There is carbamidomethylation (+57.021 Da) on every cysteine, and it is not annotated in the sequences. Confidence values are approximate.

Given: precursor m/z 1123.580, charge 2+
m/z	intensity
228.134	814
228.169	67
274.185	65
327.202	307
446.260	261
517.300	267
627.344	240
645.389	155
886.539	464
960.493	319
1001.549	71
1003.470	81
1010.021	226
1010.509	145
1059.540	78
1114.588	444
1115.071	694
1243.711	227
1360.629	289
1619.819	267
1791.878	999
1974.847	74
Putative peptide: INVKGDFNDEIDAGLKAGIEK
Est. probability: 0.45
Other possibilities: INVKGDFNDEIDAGIKAGIEK, probability 0.45
Measured neutral mass: 2245.145 Da
Peak labels (top candidate): y4 at 446.260, y5 at 517.300, y6 at 645.389, y9 at 886.539, y10 at 1001.549, y12 at 1243.711, y15 at 1619.819, y17 at 1791.878, y18++ at 960.493, y19++ at 1010.021, b2 at 228.134, b3 at 327.202, b6 at 627.344, b9 at 1003.470, b12 at 1360.629, parent-H2O++ at 1114.588, parent-NH3++ at 1115.071, int(VK) at 228.169

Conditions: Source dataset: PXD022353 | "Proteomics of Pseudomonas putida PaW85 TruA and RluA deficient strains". Organism of origin: Pseudomonas putida KT2440. Experimental condition: strain: PaW85 (KT2440 isogenic); material: whole cells; genotype: rluA deletion; medium: M9 glucose + casamino acids; time: mid-log phase. The digestion used trypsin. These spectra were measured on LTQ Orbitrap XL.